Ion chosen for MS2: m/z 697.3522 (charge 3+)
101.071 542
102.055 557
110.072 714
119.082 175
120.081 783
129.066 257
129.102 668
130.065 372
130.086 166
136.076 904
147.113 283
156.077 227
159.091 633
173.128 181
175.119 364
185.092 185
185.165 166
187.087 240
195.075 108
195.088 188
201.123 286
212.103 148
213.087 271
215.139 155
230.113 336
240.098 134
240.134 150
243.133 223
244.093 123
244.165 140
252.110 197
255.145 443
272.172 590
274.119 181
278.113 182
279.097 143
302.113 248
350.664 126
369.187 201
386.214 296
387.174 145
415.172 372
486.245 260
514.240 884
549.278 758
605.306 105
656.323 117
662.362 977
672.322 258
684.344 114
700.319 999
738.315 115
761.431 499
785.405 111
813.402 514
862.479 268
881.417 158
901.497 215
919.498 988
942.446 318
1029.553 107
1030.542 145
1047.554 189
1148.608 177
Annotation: 175.119 -> y1, 272.172 -> y2, 386.214 -> y3, 549.278 -> y4, 662.362 -> y5, 761.431 -> y6, 862.479 -> y7, 919.498 -> y8, 1047.554 -> y9, 1148.608 -> y10, 195.088 -> b2, 252.110 -> b3, 415.172 -> b4, 514.240 -> b5, 700.319 -> b6, 350.664 -> b6^2, 813.402 -> b7, 942.446 -> b8, 255.145 -> y2-17, 369.187 -> y3-17, 901.497 -> y8-18, 1029.553 -> y9-18, 387.174 -> a4, 486.245 -> a5, 672.322 -> a6, 785.405 -> a7, 173.128 -> internal TV-28, 201.123 -> internal TV, 212.103 -> internal NP, 215.139 -> internal LE-28, 230.113 -> internal TQ, 243.133 -> internal LE, 278.113 -> internal YN, 101.071 -> immonium Q, 102.055 -> immonium E, 110.072 -> immonium H, 136.076 -> immonium Y, 159.091 -> immonium W
Peptide call: HGGYVWLETQGTVIYNPR
ID confidence: 99%
Next best: none close
Modifications: none
Formula: C96H140N26O27
Monoisotopic mass: 2089.0381 Da
Precursor error: -1.6 ppm
Matched intensity: 73%
Backbone bonds with an ion: 16 of 17
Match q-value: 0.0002
Source protein: Endothelial PAS domain-containing protein 1 (EPAS1, Q99814)
Position in protein: 313-330
Organism: Homo sapiens
Order not shown by the fragments: H1-G2

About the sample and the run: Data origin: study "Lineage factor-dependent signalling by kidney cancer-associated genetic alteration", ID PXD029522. The sample analysed here came from Homo sapiens. Experimental condition: material: cells; health: clear cell renal cell carcinoma; treatment: anti-HIF2A pull-down. The digesting enzyme was trypsin. Setup: Q Exactive, HCD.